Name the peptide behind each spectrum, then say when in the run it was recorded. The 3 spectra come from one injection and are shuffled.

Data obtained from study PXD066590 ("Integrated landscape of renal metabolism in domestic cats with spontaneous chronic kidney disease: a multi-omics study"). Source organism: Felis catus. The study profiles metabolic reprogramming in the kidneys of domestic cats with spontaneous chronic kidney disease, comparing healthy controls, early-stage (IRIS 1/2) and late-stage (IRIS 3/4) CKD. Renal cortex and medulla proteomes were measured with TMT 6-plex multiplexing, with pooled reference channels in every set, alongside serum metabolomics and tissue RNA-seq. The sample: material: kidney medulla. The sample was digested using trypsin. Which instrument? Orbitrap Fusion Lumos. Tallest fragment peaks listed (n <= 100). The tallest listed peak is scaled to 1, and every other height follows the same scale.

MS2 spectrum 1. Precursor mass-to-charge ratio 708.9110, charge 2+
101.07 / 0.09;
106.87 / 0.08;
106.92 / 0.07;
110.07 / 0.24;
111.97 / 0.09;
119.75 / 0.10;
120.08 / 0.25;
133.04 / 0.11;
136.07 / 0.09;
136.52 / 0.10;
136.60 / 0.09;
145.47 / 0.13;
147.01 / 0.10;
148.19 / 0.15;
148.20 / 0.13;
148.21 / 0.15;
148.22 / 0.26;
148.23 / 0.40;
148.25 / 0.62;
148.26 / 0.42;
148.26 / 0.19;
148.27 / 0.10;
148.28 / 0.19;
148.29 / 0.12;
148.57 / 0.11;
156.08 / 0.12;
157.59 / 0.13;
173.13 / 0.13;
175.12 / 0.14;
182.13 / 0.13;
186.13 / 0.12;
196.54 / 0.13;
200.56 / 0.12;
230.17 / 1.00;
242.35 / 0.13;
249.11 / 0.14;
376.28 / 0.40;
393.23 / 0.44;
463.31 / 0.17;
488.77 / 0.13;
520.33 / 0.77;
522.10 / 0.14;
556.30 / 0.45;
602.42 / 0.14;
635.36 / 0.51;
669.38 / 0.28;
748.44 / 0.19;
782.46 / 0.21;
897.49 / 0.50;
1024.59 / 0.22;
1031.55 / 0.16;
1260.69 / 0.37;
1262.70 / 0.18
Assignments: {"136.07": "imm Y", "230.17": "cleaved tag", "376.28": "y(1)", "393.23": "b(1)", "463.31": "y(2)", "520.33": "y(3)", "556.30": "b(2)", "635.36": "y(4)", "669.38": "b(3)", "748.44": "y(5)", "782.46": "b(4)", "897.49": "b(5)", "1024.59": "y(7)"}
Proposed sequence: [TMT6plex]-YYILN[Deamidated]GSK[TMT6plex]
ID confidence: 99%
tR = 96.0 min

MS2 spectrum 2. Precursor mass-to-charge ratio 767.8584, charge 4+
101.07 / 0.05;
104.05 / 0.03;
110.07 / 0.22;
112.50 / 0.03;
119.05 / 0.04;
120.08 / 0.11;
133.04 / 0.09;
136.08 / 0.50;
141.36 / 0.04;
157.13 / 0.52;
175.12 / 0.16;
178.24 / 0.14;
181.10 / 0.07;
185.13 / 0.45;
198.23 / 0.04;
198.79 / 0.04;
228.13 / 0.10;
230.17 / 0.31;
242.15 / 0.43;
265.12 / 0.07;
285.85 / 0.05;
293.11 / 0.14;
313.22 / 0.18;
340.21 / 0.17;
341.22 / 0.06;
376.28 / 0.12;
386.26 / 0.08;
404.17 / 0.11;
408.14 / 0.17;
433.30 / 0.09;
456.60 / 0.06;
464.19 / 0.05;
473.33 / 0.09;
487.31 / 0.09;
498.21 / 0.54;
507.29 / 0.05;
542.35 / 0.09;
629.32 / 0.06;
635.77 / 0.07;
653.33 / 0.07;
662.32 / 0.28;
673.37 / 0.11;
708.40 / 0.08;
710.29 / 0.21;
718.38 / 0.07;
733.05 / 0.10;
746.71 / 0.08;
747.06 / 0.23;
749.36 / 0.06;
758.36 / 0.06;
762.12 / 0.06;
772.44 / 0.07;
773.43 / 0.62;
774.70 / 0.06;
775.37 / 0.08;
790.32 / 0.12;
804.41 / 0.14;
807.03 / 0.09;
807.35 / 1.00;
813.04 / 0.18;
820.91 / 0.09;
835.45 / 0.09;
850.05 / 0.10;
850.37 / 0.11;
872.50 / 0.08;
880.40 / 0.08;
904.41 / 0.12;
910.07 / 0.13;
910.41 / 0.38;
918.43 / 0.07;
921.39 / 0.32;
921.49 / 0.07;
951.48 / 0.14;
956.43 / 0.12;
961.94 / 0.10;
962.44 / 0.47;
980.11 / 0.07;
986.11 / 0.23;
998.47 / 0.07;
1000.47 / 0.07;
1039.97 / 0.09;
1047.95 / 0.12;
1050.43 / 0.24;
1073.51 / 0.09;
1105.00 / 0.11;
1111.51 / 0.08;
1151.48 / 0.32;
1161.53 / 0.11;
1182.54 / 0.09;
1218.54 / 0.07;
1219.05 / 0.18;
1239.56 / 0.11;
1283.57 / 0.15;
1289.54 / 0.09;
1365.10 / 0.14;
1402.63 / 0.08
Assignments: {"110.07": "imm H", "133.04": "imm C(cam)", "136.08": "imm Y", "157.13": "a(2)", "175.12": "y(1)", "185.13": "b(2)", "228.13": "int(AGV)", "230.17": "cleaved tag", "242.15": "b(3)", "313.22": "a(4)", "341.22": "b(4)", "404.17": "y(6)++", "408.14": "int(YED)", "498.21": "y(3)", "635.77": "y(10)-H2O++", "710.29": "y(5)", "790.32": "y(6)-NH3", "807.35": "y(6)", "910.07": "y(19)+++", "910.41": "y(19)+++ 13C", "921.39": "y(7)", "1047.95": "y(14)++", "1050.43": "y(8)", "1151.48": "y(9)", "1218.54": "y(17)++", "1219.05": "y(17)++ 13C"}
Proposed sequence: IAGVYEDLLK[TMT6plex]EC[Carbamidomethyl]C[Carbamidomethyl]HTENPPDC[Carbamidomethyl]YR
ID confidence: 99%
tR = 80.3 min

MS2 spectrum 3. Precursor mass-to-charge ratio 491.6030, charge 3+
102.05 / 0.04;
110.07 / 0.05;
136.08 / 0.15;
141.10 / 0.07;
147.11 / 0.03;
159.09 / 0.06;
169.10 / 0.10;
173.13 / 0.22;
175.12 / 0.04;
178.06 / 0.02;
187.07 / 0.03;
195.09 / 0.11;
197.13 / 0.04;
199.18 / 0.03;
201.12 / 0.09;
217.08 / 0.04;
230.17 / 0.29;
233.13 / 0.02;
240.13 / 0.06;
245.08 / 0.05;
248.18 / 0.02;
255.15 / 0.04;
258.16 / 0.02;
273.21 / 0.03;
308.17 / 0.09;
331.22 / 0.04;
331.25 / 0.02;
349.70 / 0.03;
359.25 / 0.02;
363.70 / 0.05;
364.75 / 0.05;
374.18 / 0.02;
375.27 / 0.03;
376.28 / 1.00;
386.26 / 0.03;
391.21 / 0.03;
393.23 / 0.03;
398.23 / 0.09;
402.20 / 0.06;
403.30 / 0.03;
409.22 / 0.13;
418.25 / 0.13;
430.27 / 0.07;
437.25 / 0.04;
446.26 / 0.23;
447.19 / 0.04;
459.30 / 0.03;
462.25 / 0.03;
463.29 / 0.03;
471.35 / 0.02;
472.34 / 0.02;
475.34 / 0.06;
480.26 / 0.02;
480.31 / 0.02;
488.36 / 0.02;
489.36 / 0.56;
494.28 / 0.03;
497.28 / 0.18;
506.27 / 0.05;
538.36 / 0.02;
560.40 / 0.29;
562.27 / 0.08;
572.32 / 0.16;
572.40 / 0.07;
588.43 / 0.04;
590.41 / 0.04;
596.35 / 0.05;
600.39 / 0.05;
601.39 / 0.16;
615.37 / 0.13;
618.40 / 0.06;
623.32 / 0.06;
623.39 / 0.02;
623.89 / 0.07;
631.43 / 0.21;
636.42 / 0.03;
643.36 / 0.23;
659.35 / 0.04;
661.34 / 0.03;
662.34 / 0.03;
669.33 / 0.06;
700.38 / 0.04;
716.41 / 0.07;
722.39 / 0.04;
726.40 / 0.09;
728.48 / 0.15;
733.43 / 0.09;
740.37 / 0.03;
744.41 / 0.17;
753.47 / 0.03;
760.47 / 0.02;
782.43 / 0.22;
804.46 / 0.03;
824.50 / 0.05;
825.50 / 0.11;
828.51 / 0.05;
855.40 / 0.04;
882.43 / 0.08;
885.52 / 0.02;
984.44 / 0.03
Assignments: {"102.05": "imm E", "110.07": "imm H", "136.08": "imm Y", "195.09": "b(2)", "230.17": "cleaved tag", "308.17": "b(3)", "359.25": "y(1)-NH3", "376.28": "y(1)", "391.21": "b(4)-H2O", "409.22": "b(4)", "447.19": "int(PYAD)", "471.35": "y(2)-H2O", "472.34": "y(2)-NH3", "489.36": "y(2)", "506.27": "b(5)", "600.39": "y(3)-H2O", "618.40": "y(3)", "669.33": "b(6)", "733.43": "y(4)", "740.37": "b(7)", "804.46": "y(5)", "855.40": "b(8)", "984.44": "b(9)"}
Proposed sequence: GHLTPYADELK[TMT6plex]
ID confidence: 99%
tR = 32.8 min